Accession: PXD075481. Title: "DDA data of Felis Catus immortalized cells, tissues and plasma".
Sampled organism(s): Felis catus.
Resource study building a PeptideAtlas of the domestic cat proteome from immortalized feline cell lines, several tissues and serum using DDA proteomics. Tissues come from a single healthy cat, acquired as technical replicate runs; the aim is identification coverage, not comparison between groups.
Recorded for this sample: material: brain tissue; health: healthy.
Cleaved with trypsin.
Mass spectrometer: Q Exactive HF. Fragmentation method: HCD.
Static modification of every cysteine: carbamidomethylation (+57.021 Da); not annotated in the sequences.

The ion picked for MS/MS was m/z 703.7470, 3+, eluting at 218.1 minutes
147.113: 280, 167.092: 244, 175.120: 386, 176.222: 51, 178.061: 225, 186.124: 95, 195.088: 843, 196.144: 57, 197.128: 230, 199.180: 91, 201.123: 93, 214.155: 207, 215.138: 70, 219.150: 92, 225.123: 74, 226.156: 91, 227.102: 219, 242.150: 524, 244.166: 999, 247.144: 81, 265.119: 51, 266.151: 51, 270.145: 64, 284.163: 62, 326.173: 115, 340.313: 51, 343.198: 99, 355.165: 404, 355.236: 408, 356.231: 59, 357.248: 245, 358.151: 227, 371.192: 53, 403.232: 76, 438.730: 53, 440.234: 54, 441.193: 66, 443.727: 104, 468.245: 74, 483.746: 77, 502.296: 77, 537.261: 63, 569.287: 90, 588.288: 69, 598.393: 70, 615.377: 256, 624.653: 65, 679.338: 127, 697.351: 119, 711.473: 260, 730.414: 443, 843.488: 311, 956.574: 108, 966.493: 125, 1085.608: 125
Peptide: QLTPEQLSSLSTLLQLLPK [0.99]
Intensity explained: 41% | Species: Felis catus
Peak annotations: {"147.113": "y1", "214.155": "a2", "225.123": "b2-NH3", "226.156": "y2-H2O", "242.150": "b2", "244.166": "y2", "326.173": "b3-NH3", "343.198": "b3", "355.236": "internal LLQ", "357.248": "y3", "371.192": "internal EQL", "468.245": "internal PEQL", "569.287": "b5", "598.393": "y5", "679.338": "b6-H2O", "697.351": "b6", "711.473": "y6", "966.493": "b9-H2O"}